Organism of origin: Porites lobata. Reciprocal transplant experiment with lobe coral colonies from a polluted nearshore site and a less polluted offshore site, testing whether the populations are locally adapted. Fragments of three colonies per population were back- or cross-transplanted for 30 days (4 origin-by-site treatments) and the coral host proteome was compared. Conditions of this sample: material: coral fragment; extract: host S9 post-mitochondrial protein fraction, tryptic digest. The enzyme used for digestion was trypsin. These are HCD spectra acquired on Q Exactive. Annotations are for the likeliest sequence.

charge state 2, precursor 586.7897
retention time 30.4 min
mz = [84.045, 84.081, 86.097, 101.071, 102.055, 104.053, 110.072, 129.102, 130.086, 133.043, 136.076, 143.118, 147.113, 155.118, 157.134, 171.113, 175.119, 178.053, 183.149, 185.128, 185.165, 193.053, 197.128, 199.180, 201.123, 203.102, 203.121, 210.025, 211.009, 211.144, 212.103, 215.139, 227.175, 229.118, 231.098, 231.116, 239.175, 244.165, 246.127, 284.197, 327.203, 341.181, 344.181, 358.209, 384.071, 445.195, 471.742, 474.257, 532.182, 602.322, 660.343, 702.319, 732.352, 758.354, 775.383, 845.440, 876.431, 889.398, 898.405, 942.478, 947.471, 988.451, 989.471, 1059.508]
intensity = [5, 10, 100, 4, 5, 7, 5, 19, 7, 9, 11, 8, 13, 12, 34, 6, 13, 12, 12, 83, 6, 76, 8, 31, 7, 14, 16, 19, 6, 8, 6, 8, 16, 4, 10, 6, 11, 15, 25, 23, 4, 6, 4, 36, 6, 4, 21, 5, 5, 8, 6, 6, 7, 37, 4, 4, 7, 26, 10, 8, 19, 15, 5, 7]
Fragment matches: 147.113 = y1 +K, 358.209 = y3 +PN, 445.195 = y8(2+), 988.451 = y9 +V, 185.128 = b2 +IA, 284.197 = b3 +V, 129.102 = y1-H2O, 130.086 = y1-NH3, 341.181 = y3-NH3, 157.134 = a2, 143.118 = internal AV-CO, 171.113 = internal AV, 203.121 = internal VM-CO, 212.103 = internal PN, 231.116 = internal VM, 84.081 = K-NH3 immonium, 86.097 = L/I immonium, 104.053 = M immonium
Likeliest peptide: IAVMGNNDPNK
Confidence in the match: 99%
Other candidates: nothing close
Mods: none
Monoisotopic mass: 1171.5656 Da
Error: -0.6 ppm
Share of listed intensity explained: 42%
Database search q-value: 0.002
Species: Porites lobata
Observed mass: 1171.565 Da
Cleavage: one end was not made by the enzyme